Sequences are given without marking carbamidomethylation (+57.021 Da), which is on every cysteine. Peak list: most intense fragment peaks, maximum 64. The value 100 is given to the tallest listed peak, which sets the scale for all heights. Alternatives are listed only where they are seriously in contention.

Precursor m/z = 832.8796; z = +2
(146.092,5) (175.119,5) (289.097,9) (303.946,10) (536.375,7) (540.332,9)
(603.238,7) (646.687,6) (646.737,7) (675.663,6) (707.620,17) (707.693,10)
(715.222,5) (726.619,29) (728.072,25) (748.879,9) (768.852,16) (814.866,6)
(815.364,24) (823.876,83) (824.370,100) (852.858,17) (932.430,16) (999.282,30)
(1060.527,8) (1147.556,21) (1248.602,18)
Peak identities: prec-NH3^2+ 824.370; prec-H2O^2+ 823.876; y10 1147.556; y11 1248.602; y13^2+ 768.852; y8 932.430; b2 289.097; y9 1060.527; y1 175.119
Leading candidate: QCQTSKDEEEALAR (very high, 99%)
Modified residues: only the fixed ones; Formula: C65H109N21O28S; Calculated mass: 1663.7472 Da; Precursor error: -1.5 ppm; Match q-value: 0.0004; Protein: CWF19-like protein 1 (Cwf19l1, Q8CI33); Residues: 509-522; Stretches of unproven order: D7-A13

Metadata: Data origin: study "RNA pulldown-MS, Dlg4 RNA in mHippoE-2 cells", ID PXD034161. Sampled organism(s): Mus musculus. Enzymatic digestion was performed using trypsin. Instrument for these spectra: Q Exactive HF.